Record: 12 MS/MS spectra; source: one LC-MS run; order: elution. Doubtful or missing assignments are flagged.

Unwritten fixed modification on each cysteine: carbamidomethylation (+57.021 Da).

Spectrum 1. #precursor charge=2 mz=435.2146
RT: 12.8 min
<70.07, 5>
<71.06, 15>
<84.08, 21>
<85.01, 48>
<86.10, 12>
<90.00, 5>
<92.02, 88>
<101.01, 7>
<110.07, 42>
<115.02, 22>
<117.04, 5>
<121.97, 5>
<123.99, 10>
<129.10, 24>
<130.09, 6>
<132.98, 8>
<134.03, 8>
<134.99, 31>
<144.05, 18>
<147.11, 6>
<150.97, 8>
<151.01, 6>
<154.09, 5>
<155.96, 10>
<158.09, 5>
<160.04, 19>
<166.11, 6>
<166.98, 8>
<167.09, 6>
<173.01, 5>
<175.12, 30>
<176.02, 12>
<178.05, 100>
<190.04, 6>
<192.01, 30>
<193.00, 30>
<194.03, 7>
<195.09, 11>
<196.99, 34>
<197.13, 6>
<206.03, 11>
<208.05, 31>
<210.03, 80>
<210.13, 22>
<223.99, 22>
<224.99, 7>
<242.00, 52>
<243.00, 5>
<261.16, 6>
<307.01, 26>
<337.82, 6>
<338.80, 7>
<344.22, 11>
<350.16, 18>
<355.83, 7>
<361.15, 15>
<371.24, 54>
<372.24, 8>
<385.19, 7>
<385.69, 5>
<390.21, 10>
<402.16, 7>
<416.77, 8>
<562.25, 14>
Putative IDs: {"LGHGDTNR": "90%"}
Fragment matches:
<70.07, 5> (unassigned)
<71.06, 15> (unassigned)
<84.08, 21> (unassigned)
<85.01, 48> (unassigned)
<86.10, 12> (Imm-L/I)
<90.00, 5> (unassigned)
<92.02, 88> (unassigned)
<101.01, 7> (unassigned)
<110.07, 42> (Imm-H)
<115.02, 22> (unassigned)
<117.04, 5> (unassigned)
<121.97, 5> (unassigned)
<123.99, 10> (unassigned)
<129.10, 24> (unassigned)
<130.09, 6> (unassigned)
<132.98, 8> (unassigned)
<134.03, 8> (unassigned)
<134.99, 31> (unassigned)
<144.05, 18> (unassigned)
<147.11, 6> (unassigned)
<150.97, 8> (unassigned)
<151.01, 6> (unassigned)
<154.09, 5> (unassigned)
<155.96, 10> (unassigned)
<158.09, 5> (y1-NH3)
<160.04, 19> (unassigned)
<166.11, 6> (unassigned)
<166.98, 8> (unassigned)
<167.09, 6> (unassigned)
<173.01, 5> (unassigned)
<175.12, 30> (y1)
<176.02, 12> (unassigned)
<178.05, 100> (unassigned)
<190.04, 6> (unassigned)
<192.01, 30> (unassigned)
<193.00, 30> (unassigned)
<194.03, 7> (unassigned)
<195.09, 11> (unassigned)
<196.99, 34> (unassigned)
<197.13, 6> (unassigned)
<206.03, 11> (unassigned)
<208.05, 31> (unassigned)
<210.03, 80> (unassigned)
<210.13, 22> (unassigned)
<223.99, 22> (unassigned)
<224.99, 7> (unassigned)
<242.00, 52> (unassigned)
<243.00, 5> (unassigned)
<261.16, 6> (unassigned)
<307.01, 26> (unassigned)
<337.82, 6> (unassigned)
<338.80, 7> (unassigned)
<344.22, 11> (unassigned)
<350.16, 18> (y6++)
<355.83, 7> (unassigned)
<361.15, 15> (unassigned)
<371.24, 54> (unassigned)
<372.24, 8> (unassigned)
<385.19, 7> (unassigned)
<385.69, 5> (unassigned)
<390.21, 10> (y3)
<402.16, 7> (unassigned)
<416.77, 8> (unassigned)
<562.25, 14> (y5)

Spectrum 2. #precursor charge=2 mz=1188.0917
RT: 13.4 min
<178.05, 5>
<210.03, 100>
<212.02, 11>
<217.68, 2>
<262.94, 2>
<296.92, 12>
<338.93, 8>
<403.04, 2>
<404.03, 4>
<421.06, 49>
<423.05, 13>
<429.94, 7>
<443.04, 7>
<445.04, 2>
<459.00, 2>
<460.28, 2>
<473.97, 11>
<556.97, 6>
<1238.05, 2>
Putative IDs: no confident match

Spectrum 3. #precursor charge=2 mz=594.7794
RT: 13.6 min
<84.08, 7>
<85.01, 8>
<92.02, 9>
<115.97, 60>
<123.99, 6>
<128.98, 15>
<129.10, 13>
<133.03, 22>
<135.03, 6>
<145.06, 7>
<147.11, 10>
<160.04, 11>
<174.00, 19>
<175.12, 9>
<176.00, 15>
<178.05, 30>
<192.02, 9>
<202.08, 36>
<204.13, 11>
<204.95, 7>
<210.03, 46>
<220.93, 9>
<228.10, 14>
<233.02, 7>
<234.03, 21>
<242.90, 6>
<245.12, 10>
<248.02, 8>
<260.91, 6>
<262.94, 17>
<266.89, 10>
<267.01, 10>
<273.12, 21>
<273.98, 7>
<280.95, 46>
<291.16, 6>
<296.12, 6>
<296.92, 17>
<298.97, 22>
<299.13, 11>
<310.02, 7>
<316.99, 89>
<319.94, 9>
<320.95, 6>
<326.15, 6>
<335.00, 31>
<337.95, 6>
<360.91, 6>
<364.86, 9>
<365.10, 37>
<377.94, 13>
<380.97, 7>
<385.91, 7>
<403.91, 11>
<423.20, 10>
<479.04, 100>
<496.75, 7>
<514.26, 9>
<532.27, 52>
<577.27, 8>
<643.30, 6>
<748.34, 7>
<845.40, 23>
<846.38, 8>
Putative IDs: {"SGGAAPSEPGSSGK": "99%"}
Fragment matches:
<84.08, 7> (Imm-K-NH3)
<85.01, 8> (unassigned)
<92.02, 9> (unassigned)
<115.97, 60> (unassigned)
<123.99, 6> (unassigned)
<128.98, 15> (unassigned)
<129.10, 13> (y1-H2O)
<133.03, 22> (unassigned)
<135.03, 6> (unassigned)
<145.06, 7> (b2)
<147.11, 10> (y1)
<160.04, 11> (unassigned)
<174.00, 19> (unassigned)
<175.12, 9> (unassigned)
<176.00, 15> (unassigned)
<178.05, 30> (unassigned)
<192.02, 9> (unassigned)
<202.08, 36> (b3)
<204.13, 11> (y2)
<204.95, 7> (unassigned)
<210.03, 46> (unassigned)
<220.93, 9> (unassigned)
<228.10, 14> (unassigned)
<233.02, 7> (unassigned)
<234.03, 21> (unassigned)
<242.90, 6> (unassigned)
<245.12, 10> (a4)
<248.02, 8> (unassigned)
<260.91, 6> (unassigned)
<262.94, 17> (unassigned)
<266.89, 10> (unassigned)
<267.01, 10> (unassigned)
<273.12, 21> (b4)
<273.98, 7> (unassigned)
<280.95, 46> (unassigned)
<291.16, 6> (y3)
<296.12, 6> (unassigned)
<296.92, 17> (unassigned)
<298.97, 22> (unassigned)
<299.13, 11> (unassigned)
<310.02, 7> (unassigned)
<316.99, 89> (unassigned)
<319.94, 9> (unassigned)
<320.95, 6> (unassigned)
<326.15, 6> (b5-H2O)
<335.00, 31> (unassigned)
<337.95, 6> (unassigned)
<360.91, 6> (unassigned)
<364.86, 9> (unassigned)
<365.10, 37> (unassigned)
<377.94, 13> (unassigned)
<380.97, 7> (unassigned)
<385.91, 7> (unassigned)
<403.91, 11> (unassigned)
<423.20, 10> (b6-H2O)
<479.04, 100> (unassigned)
<496.75, 7> (unassigned)
<514.26, 9> (y6-H2O)
<532.27, 52> (y6)
<577.27, 8> (unassigned)
<643.30, 6> (y7-H2O)
<748.34, 7> (y8)
<845.40, 23> (y9)
<846.38, 8> (unassigned)

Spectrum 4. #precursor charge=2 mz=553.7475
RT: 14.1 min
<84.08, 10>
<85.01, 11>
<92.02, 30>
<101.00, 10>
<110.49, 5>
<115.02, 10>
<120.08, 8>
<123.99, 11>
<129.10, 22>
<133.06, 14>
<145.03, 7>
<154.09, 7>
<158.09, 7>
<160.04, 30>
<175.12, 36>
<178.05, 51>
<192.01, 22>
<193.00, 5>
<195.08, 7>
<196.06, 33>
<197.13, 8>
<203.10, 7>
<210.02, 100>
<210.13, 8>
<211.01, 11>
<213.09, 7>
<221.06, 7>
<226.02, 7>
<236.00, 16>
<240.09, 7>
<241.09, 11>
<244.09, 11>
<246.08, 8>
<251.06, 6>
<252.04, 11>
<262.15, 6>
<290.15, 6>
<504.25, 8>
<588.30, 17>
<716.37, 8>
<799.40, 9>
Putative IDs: {"DQM[+15.9949]QGQLDR": "90%"}
Fragment matches:
<84.08, 10> (unassigned)
<85.01, 11> (unassigned)
<92.02, 30> (unassigned)
<101.00, 10> (unassigned)
<110.49, 5> (unassigned)
<115.02, 10> (unassigned)
<120.08, 8> (unassigned)
<123.99, 11> (unassigned)
<129.10, 22> (unassigned)
<133.06, 14> (unassigned)
<145.03, 7> (unassigned)
<154.09, 7> (unassigned)
<158.09, 7> (y1-NH3)
<160.04, 30> (unassigned)
<175.12, 36> (y1)
<178.05, 51> (unassigned)
<192.01, 22> (unassigned)
<193.00, 5> (unassigned)
<195.08, 7> (unassigned)
<196.06, 33> (unassigned)
<197.13, 8> (unassigned)
<203.10, 7> (unassigned)
<210.02, 100> (unassigned)
<210.13, 8> (unassigned)
<211.01, 11> (unassigned)
<213.09, 7> (unassigned)
<221.06, 7> (unassigned)
<226.02, 7> (unassigned)
<236.00, 16> (unassigned)
<240.09, 7> (unassigned)
<241.09, 11> (unassigned)
<244.09, 11> (b2)
<246.08, 8> (unassigned)
<251.06, 6> (unassigned)
<252.04, 11> (unassigned)
<262.15, 6> (unassigned)
<290.15, 6> (y2)
<504.25, 8> (unassigned)
<588.30, 17> (unassigned)
<716.37, 8> (y6)
<799.40, 9> (unassigned)

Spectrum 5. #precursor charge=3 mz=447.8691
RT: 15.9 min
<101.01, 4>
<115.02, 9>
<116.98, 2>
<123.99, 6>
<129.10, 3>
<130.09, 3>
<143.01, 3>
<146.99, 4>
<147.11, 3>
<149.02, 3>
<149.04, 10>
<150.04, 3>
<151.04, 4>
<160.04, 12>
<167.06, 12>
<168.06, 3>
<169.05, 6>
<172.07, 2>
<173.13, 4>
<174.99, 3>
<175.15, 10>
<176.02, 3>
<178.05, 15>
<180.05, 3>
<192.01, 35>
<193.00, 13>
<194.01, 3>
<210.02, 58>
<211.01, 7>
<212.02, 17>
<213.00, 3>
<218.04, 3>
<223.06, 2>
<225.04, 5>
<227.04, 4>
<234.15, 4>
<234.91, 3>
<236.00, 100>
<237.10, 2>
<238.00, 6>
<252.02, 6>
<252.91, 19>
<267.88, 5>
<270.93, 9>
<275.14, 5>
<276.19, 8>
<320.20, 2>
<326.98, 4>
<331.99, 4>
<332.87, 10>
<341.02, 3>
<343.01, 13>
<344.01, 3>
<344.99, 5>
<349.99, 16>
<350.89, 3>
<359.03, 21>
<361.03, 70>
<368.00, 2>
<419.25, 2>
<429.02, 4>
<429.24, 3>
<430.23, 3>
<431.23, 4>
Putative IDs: not identified

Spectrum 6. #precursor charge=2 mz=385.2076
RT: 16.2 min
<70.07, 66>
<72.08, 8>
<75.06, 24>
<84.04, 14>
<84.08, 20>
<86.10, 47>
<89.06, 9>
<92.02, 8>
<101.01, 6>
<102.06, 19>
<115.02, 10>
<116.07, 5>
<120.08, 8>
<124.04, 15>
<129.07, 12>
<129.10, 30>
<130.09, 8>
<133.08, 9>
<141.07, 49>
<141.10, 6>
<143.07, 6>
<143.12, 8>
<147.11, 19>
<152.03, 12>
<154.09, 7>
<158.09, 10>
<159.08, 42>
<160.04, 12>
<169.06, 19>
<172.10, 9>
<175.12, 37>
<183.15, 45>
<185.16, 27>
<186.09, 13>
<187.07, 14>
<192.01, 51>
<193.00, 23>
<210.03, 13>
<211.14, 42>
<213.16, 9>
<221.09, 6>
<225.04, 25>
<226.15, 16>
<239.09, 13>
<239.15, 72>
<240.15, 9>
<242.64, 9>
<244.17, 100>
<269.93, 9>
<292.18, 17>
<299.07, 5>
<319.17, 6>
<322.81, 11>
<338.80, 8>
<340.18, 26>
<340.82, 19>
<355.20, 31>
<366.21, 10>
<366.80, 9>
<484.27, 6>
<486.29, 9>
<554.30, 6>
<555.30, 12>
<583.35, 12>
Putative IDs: {"DAPLPEK": "35%", "DAPIPEK": "35%", "DAPLEPK": "10%"}
Fragment matches (best match):
<70.07, 66> (Imm-P)
<72.08, 8> (unassigned)
<75.06, 24> (unassigned)
<84.04, 14> (Imm-E-H2O)
<84.08, 20> (Imm-K-NH3)
<86.10, 47> (Imm-L/I)
<89.06, 9> (unassigned)
<92.02, 8> (unassigned)
<101.01, 6> (unassigned)
<102.06, 19> (Imm-E)
<115.02, 10> (unassigned)
<116.07, 5> (unassigned)
<120.08, 8> (unassigned)
<124.04, 15> (unassigned)
<129.07, 12> (unassigned)
<129.10, 30> (y1-H2O)
<130.09, 8> (y1-NH3)
<133.08, 9> (unassigned)
<141.07, 49> (unassigned)
<141.10, 6> (unassigned)
<143.07, 6> (unassigned)
<143.12, 8> (unassigned)
<147.11, 19> (y1)
<152.03, 12> (unassigned)
<154.09, 7> (unassigned)
<158.09, 10> (unassigned)
<159.08, 42> (a2)
<160.04, 12> (unassigned)
<169.06, 19> (b2-H2O)
<172.10, 9> (unassigned)
<175.12, 37> (unassigned)
<183.15, 45> (unassigned)
<185.16, 27> (unassigned)
<186.09, 13> (unassigned)
<187.07, 14> (b2)
<192.01, 51> (unassigned)
<193.00, 23> (unassigned)
<210.03, 13> (unassigned)
<211.14, 42> (unassigned)
<213.16, 9> (unassigned)
<221.09, 6> (unassigned)
<225.04, 25> (unassigned)
<226.15, 16> (unassigned)
<239.09, 13> (unassigned)
<239.15, 72> (unassigned)
<240.15, 9> (unassigned)
<242.64, 9> (unassigned)
<244.17, 100> (unassigned)
<269.93, 9> (unassigned)
<292.18, 17> (y5++)
<299.07, 5> (unassigned)
<319.17, 6> (unassigned)
<322.81, 11> (unassigned)
<338.80, 8> (unassigned)
<340.18, 26> (internal LPE)
<340.82, 19> (unassigned)
<355.20, 31> (y3-H2O)
<366.21, 10> (unassigned)
<366.80, 9> (unassigned)
<484.27, 6> (unassigned)
<486.29, 9> (y4)
<554.30, 6> (unassigned)
<555.30, 12> (unassigned)
<583.35, 12> (y5)

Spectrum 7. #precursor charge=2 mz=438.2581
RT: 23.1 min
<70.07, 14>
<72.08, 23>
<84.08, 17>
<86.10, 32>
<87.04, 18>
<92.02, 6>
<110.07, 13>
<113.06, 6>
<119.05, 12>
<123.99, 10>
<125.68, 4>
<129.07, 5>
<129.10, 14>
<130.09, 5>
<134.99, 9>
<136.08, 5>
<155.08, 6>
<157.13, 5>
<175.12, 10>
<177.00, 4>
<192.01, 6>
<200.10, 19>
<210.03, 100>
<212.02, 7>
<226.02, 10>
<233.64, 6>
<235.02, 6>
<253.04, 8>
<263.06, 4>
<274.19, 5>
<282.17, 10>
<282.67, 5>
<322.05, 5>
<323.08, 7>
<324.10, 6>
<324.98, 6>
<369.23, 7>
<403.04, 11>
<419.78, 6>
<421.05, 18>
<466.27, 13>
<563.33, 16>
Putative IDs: {"AGALPPPPR": "99%"}
Fragment matches:
<70.07, 14> (Imm-P)
<72.08, 23> (unassigned)
<84.08, 17> (unassigned)
<86.10, 32> (Imm-L/I)
<87.04, 18> (unassigned)
<92.02, 6> (unassigned)
<110.07, 13> (unassigned)
<113.06, 6> (unassigned)
<119.05, 12> (unassigned)
<123.99, 10> (unassigned)
<125.68, 4> (unassigned)
<129.07, 5> (b2)
<129.10, 14> (unassigned)
<130.09, 5> (unassigned)
<134.99, 9> (unassigned)
<136.08, 5> (unassigned)
<155.08, 6> (unassigned)
<157.13, 5> (unassigned)
<175.12, 10> (y1)
<177.00, 4> (unassigned)
<192.01, 6> (unassigned)
<200.10, 19> (b3)
<210.03, 100> (unassigned)
<212.02, 7> (unassigned)
<226.02, 10> (unassigned)
<233.64, 6> (y4++)
<235.02, 6> (unassigned)
<253.04, 8> (unassigned)
<263.06, 4> (unassigned)
<274.19, 5> (unassigned)
<282.17, 10> (y5++)
<282.67, 5> (unassigned)
<322.05, 5> (unassigned)
<323.08, 7> (unassigned)
<324.10, 6> (unassigned)
<324.98, 6> (unassigned)
<369.23, 7> (y3)
<403.04, 11> (unassigned)
<419.78, 6> (unassigned)
<421.05, 18> (unassigned)
<466.27, 13> (y4)
<563.33, 16> (y5)

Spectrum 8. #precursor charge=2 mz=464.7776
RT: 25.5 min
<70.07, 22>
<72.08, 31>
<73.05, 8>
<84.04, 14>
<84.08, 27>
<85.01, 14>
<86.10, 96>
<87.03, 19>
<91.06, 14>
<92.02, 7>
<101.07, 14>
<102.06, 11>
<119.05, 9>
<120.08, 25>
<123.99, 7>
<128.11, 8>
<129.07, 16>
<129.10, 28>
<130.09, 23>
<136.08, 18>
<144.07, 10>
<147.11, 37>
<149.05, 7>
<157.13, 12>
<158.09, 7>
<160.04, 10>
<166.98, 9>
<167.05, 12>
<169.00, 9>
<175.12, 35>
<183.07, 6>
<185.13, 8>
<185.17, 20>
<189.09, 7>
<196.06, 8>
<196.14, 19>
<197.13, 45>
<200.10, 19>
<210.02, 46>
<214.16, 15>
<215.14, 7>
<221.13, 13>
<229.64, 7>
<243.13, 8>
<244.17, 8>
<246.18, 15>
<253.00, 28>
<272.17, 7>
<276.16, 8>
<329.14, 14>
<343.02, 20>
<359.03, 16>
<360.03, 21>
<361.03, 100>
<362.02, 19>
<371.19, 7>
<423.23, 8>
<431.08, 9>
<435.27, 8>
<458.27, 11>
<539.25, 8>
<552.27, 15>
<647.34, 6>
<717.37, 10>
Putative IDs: {"QIAQEIVK": "85%"}
Fragment matches:
<70.07, 22> (unassigned)
<72.08, 31> (Imm-V)
<73.05, 8> (unassigned)
<84.04, 14> (Imm-E-H2O)
<84.08, 27> (Imm-K-NH3)
<85.01, 14> (unassigned)
<86.10, 96> (Imm-L/I)
<87.03, 19> (unassigned)
<91.06, 14> (unassigned)
<92.02, 7> (unassigned)
<101.07, 14> (a1)
<102.06, 11> (Imm-E)
<119.05, 9> (unassigned)
<120.08, 25> (unassigned)
<123.99, 7> (unassigned)
<128.11, 8> (unassigned)
<129.07, 16> (unassigned)
<129.10, 28> (y1-H2O)
<130.09, 23> (y1-NH3)
<136.08, 18> (unassigned)
<144.07, 10> (unassigned)
<147.11, 37> (y1)
<149.05, 7> (unassigned)
<157.13, 12> (unassigned)
<158.09, 7> (unassigned)
<160.04, 10> (unassigned)
<166.98, 9> (unassigned)
<167.05, 12> (unassigned)
<169.00, 9> (unassigned)
<175.12, 35> (unassigned)
<183.07, 6> (unassigned)
<185.13, 8> (unassigned)
<185.17, 20> (unassigned)
<189.09, 7> (unassigned)
<196.06, 8> (unassigned)
<196.14, 19> (unassigned)
<197.13, 45> (unassigned)
<200.10, 19> (unassigned)
<210.02, 46> (unassigned)
<214.16, 15> (a2)
<215.14, 7> (unassigned)
<221.13, 13> (unassigned)
<229.64, 7> (unassigned)
<243.13, 8> (unassigned)
<244.17, 8> (unassigned)
<246.18, 15> (y2)
<253.00, 28> (unassigned)
<272.17, 7> (unassigned)
<276.16, 8> (unassigned)
<329.14, 14> (internal AQE)
<343.02, 20> (unassigned)
<359.03, 16> (unassigned)
<360.03, 21> (unassigned)
<361.03, 100> (unassigned)
<362.02, 19> (unassigned)
<371.19, 7> (internal QEI)
<423.23, 8> (b4-H2O)
<431.08, 9> (unassigned)
<435.27, 8> (unassigned)
<458.27, 11> (unassigned)
<539.25, 8> (unassigned)
<552.27, 15> (b5-H2O)
<647.34, 6> (unassigned)
<717.37, 10> (unassigned)

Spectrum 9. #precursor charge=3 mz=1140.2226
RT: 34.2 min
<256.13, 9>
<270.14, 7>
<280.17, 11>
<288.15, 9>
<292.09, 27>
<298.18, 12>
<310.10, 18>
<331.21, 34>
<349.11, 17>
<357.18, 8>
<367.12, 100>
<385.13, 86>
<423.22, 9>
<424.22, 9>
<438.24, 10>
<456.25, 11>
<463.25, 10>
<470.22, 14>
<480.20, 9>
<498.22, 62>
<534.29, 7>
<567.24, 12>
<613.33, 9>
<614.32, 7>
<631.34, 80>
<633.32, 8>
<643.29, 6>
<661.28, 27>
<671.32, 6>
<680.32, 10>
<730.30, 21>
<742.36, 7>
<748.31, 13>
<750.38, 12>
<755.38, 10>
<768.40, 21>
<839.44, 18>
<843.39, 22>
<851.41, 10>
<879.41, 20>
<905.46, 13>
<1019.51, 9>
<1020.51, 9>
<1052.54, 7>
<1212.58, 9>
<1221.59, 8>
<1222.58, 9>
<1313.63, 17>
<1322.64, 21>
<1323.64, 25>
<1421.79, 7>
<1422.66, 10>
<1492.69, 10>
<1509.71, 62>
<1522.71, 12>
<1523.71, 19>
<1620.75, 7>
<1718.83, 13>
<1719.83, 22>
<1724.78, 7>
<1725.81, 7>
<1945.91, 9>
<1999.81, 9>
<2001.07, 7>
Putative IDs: no peptide assigned

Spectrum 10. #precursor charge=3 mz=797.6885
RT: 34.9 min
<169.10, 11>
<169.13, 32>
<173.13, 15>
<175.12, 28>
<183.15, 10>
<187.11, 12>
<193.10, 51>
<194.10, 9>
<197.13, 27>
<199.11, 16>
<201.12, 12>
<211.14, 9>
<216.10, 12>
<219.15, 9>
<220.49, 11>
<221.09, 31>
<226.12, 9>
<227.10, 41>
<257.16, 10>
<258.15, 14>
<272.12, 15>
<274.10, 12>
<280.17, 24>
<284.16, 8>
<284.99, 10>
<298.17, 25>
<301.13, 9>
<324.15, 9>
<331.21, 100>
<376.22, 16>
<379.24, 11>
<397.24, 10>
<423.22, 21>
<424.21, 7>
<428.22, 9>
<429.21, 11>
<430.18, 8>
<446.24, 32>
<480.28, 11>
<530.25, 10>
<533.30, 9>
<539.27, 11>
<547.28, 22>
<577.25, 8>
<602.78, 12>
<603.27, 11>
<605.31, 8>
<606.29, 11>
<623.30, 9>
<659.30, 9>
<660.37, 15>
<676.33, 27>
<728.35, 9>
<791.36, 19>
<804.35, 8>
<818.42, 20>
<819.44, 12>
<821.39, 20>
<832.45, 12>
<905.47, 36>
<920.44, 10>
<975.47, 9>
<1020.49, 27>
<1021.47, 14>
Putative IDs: unassigned

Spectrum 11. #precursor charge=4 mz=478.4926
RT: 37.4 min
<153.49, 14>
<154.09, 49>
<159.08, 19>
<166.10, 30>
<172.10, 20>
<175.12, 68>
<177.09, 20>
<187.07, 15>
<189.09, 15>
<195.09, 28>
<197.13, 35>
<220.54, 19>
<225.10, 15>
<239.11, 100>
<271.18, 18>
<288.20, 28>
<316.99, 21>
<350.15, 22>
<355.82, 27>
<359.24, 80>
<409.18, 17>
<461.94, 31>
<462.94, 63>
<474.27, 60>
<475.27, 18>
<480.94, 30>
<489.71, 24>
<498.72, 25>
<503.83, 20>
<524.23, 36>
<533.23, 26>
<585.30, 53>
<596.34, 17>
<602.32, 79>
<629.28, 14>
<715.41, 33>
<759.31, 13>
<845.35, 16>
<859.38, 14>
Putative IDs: {"HTPSSHPDHSLLQDALR": "99%"}
Fragment matches:
<153.49, 14> (unassigned)
<154.09, 49> (unassigned)
<159.08, 19> (unassigned)
<166.10, 30> (unassigned)
<172.10, 20> (unassigned)
<175.12, 68> (y1)
<177.09, 20> (unassigned)
<187.07, 15> (unassigned)
<189.09, 15> (unassigned)
<195.09, 28> (unassigned)
<197.13, 35> (unassigned)
<220.54, 19> (unassigned)
<225.10, 15> (internal SH)
<239.11, 100> (b2)
<271.18, 18> (y2-NH3)
<288.20, 28> (y2)
<316.99, 21> (unassigned)
<350.15, 22> (internal HPD)
<355.82, 27> (unassigned)
<359.24, 80> (y3)
<409.18, 17> (internal PSSH)
<461.94, 31> (unassigned)
<462.94, 63> (unassigned)
<474.27, 60> (y4)
<475.27, 18> (unassigned)
<480.94, 30> (unassigned)
<489.71, 24> (b9-H2O++)
<498.72, 25> (b9++)
<503.83, 20> (unassigned)
<524.23, 36> (unassigned)
<533.23, 26> (b10-H2O++)
<585.30, 53> (y5-NH3)
<596.34, 17> (unassigned)
<602.32, 79> (y5)
<629.28, 14> (b6-H2O)
<715.41, 33> (y6)
<759.31, 13> (unassigned)
<845.35, 16> (unassigned)
<859.38, 14> (b8)

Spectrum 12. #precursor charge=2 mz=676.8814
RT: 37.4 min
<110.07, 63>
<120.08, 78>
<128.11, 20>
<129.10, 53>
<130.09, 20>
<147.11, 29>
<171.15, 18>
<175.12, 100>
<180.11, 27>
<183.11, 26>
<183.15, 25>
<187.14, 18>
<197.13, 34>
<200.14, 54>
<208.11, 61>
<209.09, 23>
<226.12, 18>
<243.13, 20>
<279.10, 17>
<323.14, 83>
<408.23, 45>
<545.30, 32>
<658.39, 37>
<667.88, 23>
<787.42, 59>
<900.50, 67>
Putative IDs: {"QPNILEILQER": "99%"}
Fragment matches:
<110.07, 63> (unassigned)
<120.08, 78> (unassigned)
<128.11, 20> (unassigned)
<129.10, 53> (unassigned)
<130.09, 20> (unassigned)
<147.11, 29> (unassigned)
<171.15, 18> (unassigned)
<175.12, 100> (y1)
<180.11, 27> (unassigned)
<183.11, 26> (unassigned)
<183.15, 25> (unassigned)
<187.14, 18> (unassigned)
<197.13, 34> (unassigned)
<200.14, 54> (unassigned)
<208.11, 61> (b2-H2O)
<209.09, 23> (b2-NH3)
<226.12, 18> (b2)
<243.13, 20> (internal LE)
<279.10, 17> (unassigned)
<323.14, 83> (b3-NH3)
<408.23, 45> (unassigned)
<545.30, 32> (y4)
<658.39, 37> (y5)
<667.88, 23> (precursor-H2O++)
<787.42, 59> (y6)
<900.50, 67> (y7)

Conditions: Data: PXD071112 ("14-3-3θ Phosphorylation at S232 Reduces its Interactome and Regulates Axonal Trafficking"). The material is from Mus musculus. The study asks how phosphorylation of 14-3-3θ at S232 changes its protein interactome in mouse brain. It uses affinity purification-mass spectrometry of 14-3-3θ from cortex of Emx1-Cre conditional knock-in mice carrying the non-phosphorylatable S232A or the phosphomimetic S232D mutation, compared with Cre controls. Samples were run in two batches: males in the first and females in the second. Recorded for this sample: material: cerebral cortex; genotype: 14-3-3θ S232A knock-in; sex: male; time: 3 months of age; extract: anti-14-3-3θ immunoprecipitation. Digestion protease: trypsin. Fragmentation was carried out by HCD, with LTQ Orbitrap Velos as the instrument.